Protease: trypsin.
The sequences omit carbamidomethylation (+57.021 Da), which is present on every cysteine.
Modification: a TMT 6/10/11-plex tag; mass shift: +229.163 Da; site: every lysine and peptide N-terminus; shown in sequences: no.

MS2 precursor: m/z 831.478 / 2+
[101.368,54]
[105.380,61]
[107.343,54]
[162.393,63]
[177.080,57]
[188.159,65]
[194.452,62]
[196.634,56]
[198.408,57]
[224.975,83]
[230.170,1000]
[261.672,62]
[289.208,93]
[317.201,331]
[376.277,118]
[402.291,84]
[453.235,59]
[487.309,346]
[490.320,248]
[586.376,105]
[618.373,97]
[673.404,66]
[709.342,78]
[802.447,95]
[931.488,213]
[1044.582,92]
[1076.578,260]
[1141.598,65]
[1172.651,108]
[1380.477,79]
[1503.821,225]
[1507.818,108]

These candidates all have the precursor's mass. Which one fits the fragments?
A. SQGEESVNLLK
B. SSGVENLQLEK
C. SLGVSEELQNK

Option C. b and y ions that find a matching peak: 2 for A, 2 for B and 12 for C.

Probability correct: 99%
Fragment matches: 230.170: cleaved tag; 487.309: b3; 317.201: b1; 1076.578: y7; 490.320: y2; 931.488: b7; 376.277: y1; 1172.651: b9; 586.376: b4; 618.373: y3; 802.447: b6; 289.208: a1; 1044.582: b8; 402.291: a2; 673.404: b5